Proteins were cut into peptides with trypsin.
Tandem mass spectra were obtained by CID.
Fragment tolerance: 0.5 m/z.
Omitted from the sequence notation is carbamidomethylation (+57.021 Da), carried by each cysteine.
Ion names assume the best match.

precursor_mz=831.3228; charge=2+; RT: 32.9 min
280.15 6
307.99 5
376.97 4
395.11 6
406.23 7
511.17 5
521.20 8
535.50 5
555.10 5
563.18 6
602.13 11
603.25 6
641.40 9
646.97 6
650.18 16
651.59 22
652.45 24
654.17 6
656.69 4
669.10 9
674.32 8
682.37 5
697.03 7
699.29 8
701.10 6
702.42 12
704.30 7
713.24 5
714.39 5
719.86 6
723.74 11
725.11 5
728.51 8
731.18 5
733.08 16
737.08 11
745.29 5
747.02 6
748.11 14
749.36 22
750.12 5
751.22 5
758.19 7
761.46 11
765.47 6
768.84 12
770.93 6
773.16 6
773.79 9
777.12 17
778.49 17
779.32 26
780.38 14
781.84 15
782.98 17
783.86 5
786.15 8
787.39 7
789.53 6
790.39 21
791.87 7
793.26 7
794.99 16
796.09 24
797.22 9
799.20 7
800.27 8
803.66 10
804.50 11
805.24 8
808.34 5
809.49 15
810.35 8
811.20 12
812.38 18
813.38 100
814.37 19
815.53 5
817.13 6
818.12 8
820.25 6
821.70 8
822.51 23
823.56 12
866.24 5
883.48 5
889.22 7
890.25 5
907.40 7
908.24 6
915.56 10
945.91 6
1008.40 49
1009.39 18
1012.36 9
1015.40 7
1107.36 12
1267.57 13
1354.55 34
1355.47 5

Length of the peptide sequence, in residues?
14 residues long.

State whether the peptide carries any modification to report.
No, nothing to report.

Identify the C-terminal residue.
That is lysine (K).

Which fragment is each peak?
mz,ion
280.15,a2
395.11,b3
406.23,y4
521.20,y5
555.10,b4
650.18,y6
654.17,b5
779.32,y7
780.38,y7 isotope
822.51,prec-H2O^2+
866.24,b7-NH3
883.48,b7
907.40,y8
1008.40,y9
1009.39,y9 isotope
1012.36,b8
1107.36,y10
1267.57,y11
1354.55,y12
1355.47,y12 isotope

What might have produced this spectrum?
CFSCVTQEEDDSGK
Reliability: firm
Could also be: none